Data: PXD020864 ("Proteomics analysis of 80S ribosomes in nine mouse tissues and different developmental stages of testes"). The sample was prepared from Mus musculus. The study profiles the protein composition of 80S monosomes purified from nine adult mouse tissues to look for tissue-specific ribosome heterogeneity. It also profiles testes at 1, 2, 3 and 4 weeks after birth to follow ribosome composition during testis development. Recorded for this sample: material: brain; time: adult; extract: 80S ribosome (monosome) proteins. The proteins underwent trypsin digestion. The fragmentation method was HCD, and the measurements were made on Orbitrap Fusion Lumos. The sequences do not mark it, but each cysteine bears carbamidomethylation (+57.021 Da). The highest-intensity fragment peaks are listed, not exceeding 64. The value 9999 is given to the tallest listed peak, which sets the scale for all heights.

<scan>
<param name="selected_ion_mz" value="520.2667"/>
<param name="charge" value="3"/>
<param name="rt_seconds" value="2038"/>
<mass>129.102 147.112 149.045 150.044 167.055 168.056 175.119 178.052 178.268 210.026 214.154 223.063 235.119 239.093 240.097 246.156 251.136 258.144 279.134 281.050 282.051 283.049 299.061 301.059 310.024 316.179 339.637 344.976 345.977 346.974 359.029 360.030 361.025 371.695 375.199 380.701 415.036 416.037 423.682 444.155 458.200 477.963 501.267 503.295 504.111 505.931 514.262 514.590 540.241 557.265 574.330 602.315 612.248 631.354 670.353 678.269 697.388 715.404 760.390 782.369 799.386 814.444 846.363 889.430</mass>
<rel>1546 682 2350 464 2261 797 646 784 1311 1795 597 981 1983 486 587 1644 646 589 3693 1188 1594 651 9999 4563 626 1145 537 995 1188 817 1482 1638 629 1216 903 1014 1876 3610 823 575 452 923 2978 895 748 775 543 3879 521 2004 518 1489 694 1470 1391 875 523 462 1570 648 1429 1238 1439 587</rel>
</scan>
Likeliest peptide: (carb)-REEVLEEGAKEAR
Probability correct: 0.75
Other candidates: none close
Fragment ions:
mz,ion
175.12,y1
246.16,y2
279.13,b4^2
316.18,y6^2
371.70,y7-H2O^2
375.20,y3
380.70,y7^2
458.20,b3
503.30,y4
514.26,precursor-H2O^3
514.59,precursor-NH3^3
540.24,b4-NH3
557.27,b4
574.33,y5
631.35,y6
670.35,b5
760.39,y7
782.37,b6-NH3
799.39,b6
889.43,y8